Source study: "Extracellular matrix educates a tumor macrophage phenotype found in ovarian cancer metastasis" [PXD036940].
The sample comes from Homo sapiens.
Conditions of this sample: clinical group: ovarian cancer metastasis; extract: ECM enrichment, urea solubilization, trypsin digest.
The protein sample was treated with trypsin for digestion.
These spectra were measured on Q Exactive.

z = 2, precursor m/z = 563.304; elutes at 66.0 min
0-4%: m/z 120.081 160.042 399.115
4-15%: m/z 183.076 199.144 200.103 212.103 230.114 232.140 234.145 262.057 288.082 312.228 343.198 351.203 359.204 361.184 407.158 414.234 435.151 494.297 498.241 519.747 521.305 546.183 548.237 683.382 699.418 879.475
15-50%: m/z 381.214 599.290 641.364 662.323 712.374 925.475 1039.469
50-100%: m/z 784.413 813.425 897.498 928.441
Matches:
- [Carbamyl]-SVLALTHEGR | 80%
Measured neutral mass: 1124.593 Da
Peaks accounted for: y(2) +GR (232.140) | y(3) +E (361.184) | y(4) +H (498.241) | y(5) +T (599.290) | y(6) +L (712.374) | b(2) +[Carbamyl]-SV (230.114) | b(3) +L (343.198) | b(4) +A (414.234) | y(8)-NH3 (879.475) | b(2)-H2O (212.103)